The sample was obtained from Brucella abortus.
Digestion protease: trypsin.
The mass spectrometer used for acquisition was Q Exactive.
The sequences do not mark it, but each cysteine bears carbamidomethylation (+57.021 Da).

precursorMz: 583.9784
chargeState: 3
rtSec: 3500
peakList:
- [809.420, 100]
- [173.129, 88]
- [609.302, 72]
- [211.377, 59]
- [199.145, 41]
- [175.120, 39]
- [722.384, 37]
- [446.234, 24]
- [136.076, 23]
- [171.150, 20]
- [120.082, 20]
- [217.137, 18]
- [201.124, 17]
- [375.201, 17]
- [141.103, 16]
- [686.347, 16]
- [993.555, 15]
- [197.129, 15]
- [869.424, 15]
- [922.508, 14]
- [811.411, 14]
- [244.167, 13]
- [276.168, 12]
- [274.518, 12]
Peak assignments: {"809.420": "y7+", "173.129": "a2+", "609.302": "y5+", "175.120": "y1+", "722.384": "y6+", "446.234": "y4+", "136.076": "immonium Y", "201.124": "b2+", "375.201": "y3+", "686.347": "b7+", "993.555": "y9+", "922.508": "y8+", "811.411": "b9-NH3+"}
First choice: SLNVSNAAAISLYAAER
Certainty: secure
Close rivals: none
PTMs: none
Chemical formula: C75H124N22O26
Theoretical neutral mass: 1748.9057 Da
Mass error: +4.4 ppm
Matched intensity: 66%
Bond coverage: 10 of 16
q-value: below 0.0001
Protein match: RNA methyltransferase, TrmH family, group 3 (BruAb1_1257, Q57CN9)
Location: 265-281
Species: Brucella abortus
Precursor neutral mass: 1748.913 Da
Order not shown by the fragments: S1-L2, N3-A7, A15-E16